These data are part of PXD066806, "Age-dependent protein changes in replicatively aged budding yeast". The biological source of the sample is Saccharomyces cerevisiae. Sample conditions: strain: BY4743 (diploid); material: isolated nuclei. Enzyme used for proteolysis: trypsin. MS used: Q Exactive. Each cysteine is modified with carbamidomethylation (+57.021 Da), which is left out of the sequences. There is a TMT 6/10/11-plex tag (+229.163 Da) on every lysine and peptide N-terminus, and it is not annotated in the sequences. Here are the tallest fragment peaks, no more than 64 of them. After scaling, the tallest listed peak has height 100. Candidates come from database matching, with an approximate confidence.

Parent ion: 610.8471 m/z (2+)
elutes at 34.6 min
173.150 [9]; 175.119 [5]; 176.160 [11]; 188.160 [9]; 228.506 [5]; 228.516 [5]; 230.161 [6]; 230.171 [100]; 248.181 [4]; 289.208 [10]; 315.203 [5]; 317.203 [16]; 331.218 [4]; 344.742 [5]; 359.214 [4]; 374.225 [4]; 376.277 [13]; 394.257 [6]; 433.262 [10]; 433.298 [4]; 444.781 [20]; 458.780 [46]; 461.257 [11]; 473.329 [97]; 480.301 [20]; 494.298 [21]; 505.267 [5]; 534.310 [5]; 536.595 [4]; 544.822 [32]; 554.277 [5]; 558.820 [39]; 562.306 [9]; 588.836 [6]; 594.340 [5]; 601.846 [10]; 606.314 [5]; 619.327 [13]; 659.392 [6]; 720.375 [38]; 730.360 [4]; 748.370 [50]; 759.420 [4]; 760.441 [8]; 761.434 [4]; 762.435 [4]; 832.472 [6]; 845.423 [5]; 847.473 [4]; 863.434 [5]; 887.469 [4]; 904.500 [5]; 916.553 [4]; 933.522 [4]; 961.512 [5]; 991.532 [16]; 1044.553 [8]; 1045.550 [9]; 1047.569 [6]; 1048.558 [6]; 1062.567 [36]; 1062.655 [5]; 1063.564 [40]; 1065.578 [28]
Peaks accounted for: 376.277 is y1 | 473.329 is y2 | 659.392 is y4 | 760.441 is y5 | 847.473 is y6 | 904.500 is y7 | 317.203 is b1 | 374.225 is b2 | 461.257 is b3 | 562.306 is b4 | 619.327 is b5 | 748.370 is b6 | 845.423 is b7 | 887.469 is y7-NH3 | 730.360 is b6-H2O | 289.208 is a1 | 433.262 is a3 | 534.310 is a4 | 720.375 is a6 | 601.846 is precursor-H2O 2+ | 230.171 is intact tag
Best hit: SGSTGEPK (very strong)
PTMs: only the fixed ones | Elemental formula: C46[13C]8H91N11[15N]2O18 | Calculated monoisotopic mass: 1219.6814 Da | Mass error: -1.4 ppm | Bond coverage: 7 of 7 | Protein's organism: Saccharomyces cerevisiae | Measured neutral mass: 1219.680 Da | Peptide ends: one end was not made by the enzyme | Order taken from the database: none